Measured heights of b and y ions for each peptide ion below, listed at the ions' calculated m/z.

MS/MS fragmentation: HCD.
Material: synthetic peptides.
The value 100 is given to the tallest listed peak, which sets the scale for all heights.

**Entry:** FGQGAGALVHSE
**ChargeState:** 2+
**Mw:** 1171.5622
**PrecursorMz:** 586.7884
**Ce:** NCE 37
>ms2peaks
148.060|6 <y1+>
205.097|22 <b2+>
235.092|9 <y2+>
333.156|11 <b3+>
372.151|100 <y3+>
390.177|3 <b4+>
471.220|24 <y4+>
584.304|16 <y5+>
655.341|8 <y6+>
702.357|2 <b8+>
712.362|27 <y7+>
783.400|14 <y8+>
840.421|29 <y9+>
1025.516|8 <b11+>
//

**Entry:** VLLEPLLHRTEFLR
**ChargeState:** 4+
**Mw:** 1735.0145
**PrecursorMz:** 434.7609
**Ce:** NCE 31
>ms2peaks
175.119|4 <y1+>
213.160|7 <b2+>
411.235|3 <y6++>
427.919|29 <y10+++>
435.271|8 <y3+>
470.933|1 <y11+++>
479.764|15 <y7++>
536.307|23 <y8++>
592.849|14 <y9++>
641.375|100 <y10++>
665.362|1 <y5+>
705.896|25 <y11++>
762.438|9 <y12++>
//

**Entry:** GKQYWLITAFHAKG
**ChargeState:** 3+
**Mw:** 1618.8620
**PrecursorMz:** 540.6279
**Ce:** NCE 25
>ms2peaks
186.124|23 <b2+>
204.134|5 <y2+>
275.171|6 <y3+>
314.182|7 <b3+>
315.672|7 <y6++>
332.166|7 <b5++>
366.195|39 <y7++>
388.708|18 <b6++>
412.230|9 <y4+>
422.737|22 <y8++>
445.250|11 <b7++>
477.246|6 <b4+>
479.279|7 <y9++>
495.774|6 <b8++>
531.293|9 <b9++>
559.299|20 <y5+>
572.319|7 <y10++>
630.336|34 <y6+>
653.851|9 <y11++>
663.325|19 <b5+>
708.875|11 <b12++>
717.880|18 <y12++>
731.383|100 <y7+>
776.409|56 <b6+>
844.468|36 <y8+>
889.493|17 <b7+>
957.552|7 <y9+>
//

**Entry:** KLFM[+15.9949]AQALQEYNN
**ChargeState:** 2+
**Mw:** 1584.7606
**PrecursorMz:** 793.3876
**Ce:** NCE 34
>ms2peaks
133.061|52 <y1+>
242.186|8 <b2+>
247.104|100 <y2+>
368.197|10 <b6++>
389.255|9 <b3+>
403.715|22 <b7++>
410.167|14 <y3+>
460.257|5 <b8++>
536.290|6 <b4+>
588.808|16 <b10++>
607.327|16 <b5+>
735.386|25 <b6+>
806.423|62 <b7+>
919.507|62 <b8+>
1047.566|33 <b9+>
1176.608|37 <b10+>
1339.672|7 <b11+>
//

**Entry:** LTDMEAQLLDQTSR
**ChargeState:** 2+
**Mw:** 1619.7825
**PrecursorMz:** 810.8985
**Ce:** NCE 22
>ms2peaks
175.119|9 <y1+>
215.139|17 <b2+>
262.151|19 <y2+>
330.166|32 <b3+>
363.199|29 <y3+>
461.206|13 <b4+>
491.257|30 <y4+>
590.249|36 <b5+>
606.284|100 <y5+>
646.319|5 <y11++>
661.286|30 <b6+>
703.833|12 <y12++>
719.368|96 <y6+>
754.357|12 <y13++>
789.345|47 <b7+>
832.452|86 <y7+>
902.429|48 <b8+>
960.511|65 <y8+>
1015.513|35 <b9+>
1031.548|84 <y9+>
1130.540|10 <b10+>
1160.591|43 <y10+>
1258.598|8 <b11+>
1291.631|18 <y11+>
1359.646|6 <b12+>
1406.658|25 <y12+>
1446.678|3 <b13+>
1507.706|1 <y13+>
//

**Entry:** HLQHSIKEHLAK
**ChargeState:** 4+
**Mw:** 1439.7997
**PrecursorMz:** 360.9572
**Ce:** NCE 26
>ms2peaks
147.113|66 <y1+>
166.121|5 <y3++>
218.150|76 <y2+>
234.650|30 <y4++>
251.150|100 <b2+>
258.638|94 <b4++>
299.171|2 <y5++>
302.154|62 <b5++>
309.187|20 <y8+++>
325.179|3 <b8+++>
331.234|63 <y3+>
354.873|29 <y9+++>
358.696|5 <b6++>
363.219|51 <y6++>
370.865|58 <b9+++>
379.209|67 <b3+>
408.560|45 <b10+++>
419.761|35 <y7++>
422.743|6 <b7++>
432.239|59 <b11+++>
435.254|32 <y11+++>
463.277|81 <y8++>
468.293|29 <y4+>
487.264|14 <b8++>
516.268|21 <b4+>
531.806|25 <y9++>
555.794|39 <b9++>
597.336|53 <y5+>
603.300|10 <b5+>
612.336|2 <b10++>
716.384|6 <b6+>
725.430|58 <y6+>
838.515|2 <y7+>
925.547|2 <y8+>
//

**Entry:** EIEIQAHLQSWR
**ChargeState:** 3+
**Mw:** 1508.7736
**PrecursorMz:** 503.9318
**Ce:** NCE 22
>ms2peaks
243.134|9 <b2+>
372.177|2 <b3+>
413.720|12 <y6++>
448.230|6 <y3+>
449.238|56 <y7++>
513.267|100 <y8++>
569.809|74 <y9++>
576.289|5 <y4+>
634.331|96 <y10++>
689.373|6 <y5+>
690.873|2 <y11++>
826.432|3 <y6+>
897.469|2 <y7+>
//